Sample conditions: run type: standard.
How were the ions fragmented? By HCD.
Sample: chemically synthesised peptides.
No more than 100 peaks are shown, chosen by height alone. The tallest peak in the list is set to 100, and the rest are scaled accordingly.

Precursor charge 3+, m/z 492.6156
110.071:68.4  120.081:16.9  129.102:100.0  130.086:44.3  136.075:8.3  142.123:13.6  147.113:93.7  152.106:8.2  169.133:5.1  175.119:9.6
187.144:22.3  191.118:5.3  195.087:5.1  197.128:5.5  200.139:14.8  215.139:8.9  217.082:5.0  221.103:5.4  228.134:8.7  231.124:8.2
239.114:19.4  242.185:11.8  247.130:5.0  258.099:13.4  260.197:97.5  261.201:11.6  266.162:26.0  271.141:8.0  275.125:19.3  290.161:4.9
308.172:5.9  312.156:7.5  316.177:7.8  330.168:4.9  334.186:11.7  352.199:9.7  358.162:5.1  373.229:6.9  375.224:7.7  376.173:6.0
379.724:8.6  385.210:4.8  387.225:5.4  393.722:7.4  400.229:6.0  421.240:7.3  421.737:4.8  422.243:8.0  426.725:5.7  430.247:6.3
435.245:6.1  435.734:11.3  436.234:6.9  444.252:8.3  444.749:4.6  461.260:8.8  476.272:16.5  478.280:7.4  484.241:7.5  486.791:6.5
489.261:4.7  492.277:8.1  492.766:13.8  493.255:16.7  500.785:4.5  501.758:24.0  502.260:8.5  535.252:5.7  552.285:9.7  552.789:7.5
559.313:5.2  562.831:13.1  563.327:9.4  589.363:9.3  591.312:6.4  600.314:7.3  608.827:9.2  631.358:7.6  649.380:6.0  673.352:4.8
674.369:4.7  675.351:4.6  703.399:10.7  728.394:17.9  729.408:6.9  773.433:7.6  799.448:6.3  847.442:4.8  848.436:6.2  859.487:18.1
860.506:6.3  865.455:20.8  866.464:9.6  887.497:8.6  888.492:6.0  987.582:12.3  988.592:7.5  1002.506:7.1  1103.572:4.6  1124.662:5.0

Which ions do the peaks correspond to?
[(147.113, "y1"), (260.197, "y2"), (375.224, "y3"), (476.272, "y4"), (589.363, "y5"), (703.399, "y6"), (859.487, "y8"), (430.247, "y8²⁺"), (987.582, "y9"), (1124.662, "y10"), (562.831, "y10²⁺"), (631.358, "y11²⁺"), (215.139, "b2"), (352.199, "b3"), (489.261, "b4"), (674.369, "b6"), (773.433, "b7"), (387.225, "b7²⁺"), (887.497, "b8"), (444.252, "b8²⁺"), (500.785, "b9²⁺"), (608.827, "b11²⁺"), (129.102, "y1-H2O"), (130.086, "y1-NH3"), (242.185, "y2-H2O"), (421.240, "y8-H2O²⁺"), (673.352, "y12-NH3²⁺"), (197.128, "b2-H2O"), (334.186, "b3-H2O"), (600.314, "b5-NH3"), (435.245, "b8-H2O²⁺"), (435.734, "b8-NH3²⁺"), (187.144, "a2"), (461.260, "a4"), (200.139, "internal NL-CO"), (217.082, "internal TD"), (221.103, "internal TH-H2O"), (228.134, "internal NL"), (239.114, "internal TH"), (247.130, "internal HH-CO"), (266.162, "internal HK"), (271.141, "internal GVN"), (275.125, "internal HH"), (312.156, "internal LTD-H2O"), (330.168, "internal LTD"), (358.162, "internal THH-H2O"), (376.173, "internal THH"), (110.071, "immonium H"), (261.201, "y2 iso1"), (436.234, "b8-NH3²⁺ iso1"), (444.749, "b8²⁺ iso1"), (563.327, "y10²⁺ iso1"), (988.592, "y9 iso1")]

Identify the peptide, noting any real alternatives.
* LTHHKGVNLTDIK: 0.99

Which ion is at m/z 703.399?
The signal at m/z 703.399 corresponds to y6, namely the last 6 residues (NLTDIK), charge 1+.

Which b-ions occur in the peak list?
b2, b3, b4, b6, b7, b8, b9 and b11.